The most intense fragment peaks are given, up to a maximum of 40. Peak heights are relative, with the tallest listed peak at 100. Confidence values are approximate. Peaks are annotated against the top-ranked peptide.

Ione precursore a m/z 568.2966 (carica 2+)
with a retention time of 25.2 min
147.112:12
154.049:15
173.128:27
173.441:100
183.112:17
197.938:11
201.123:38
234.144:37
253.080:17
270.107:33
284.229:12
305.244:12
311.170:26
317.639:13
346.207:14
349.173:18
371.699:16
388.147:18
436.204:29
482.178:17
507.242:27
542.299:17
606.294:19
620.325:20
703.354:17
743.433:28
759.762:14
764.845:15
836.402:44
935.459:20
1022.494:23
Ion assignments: 147.112: y1+, 234.144: y2+, 349.173: y3+, 436.204: y4+, 507.242: y5+, 620.325: y6+, 836.402: y8+, 935.459: y9+, 1022.494: y10+, 201.123: b2+, 183.112: b2-H2O+, 173.128: a2+
Leading candidate: LSVSELASN[Deamidated]SK
Reliability: high
PTMs: deamidation on N9; Elemental formula: C47H82N12O20; Monoisotopic mass: 1134.5768 Da; Share of listed intensity explained: 43%; Bond coverage: 9 of 10; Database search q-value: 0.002; Organism: Clostridioides difficile

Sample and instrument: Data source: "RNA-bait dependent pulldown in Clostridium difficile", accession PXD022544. The sample was taken from Clostridioides difficile 630. Experimental condition: strain: 630; material: cell lysate; extract: RNA-bait pull-down eluate (streptavidin beads). Protease: trypsin. Spectra were recorded on Orbitrap Fusion using HCD fragmentation.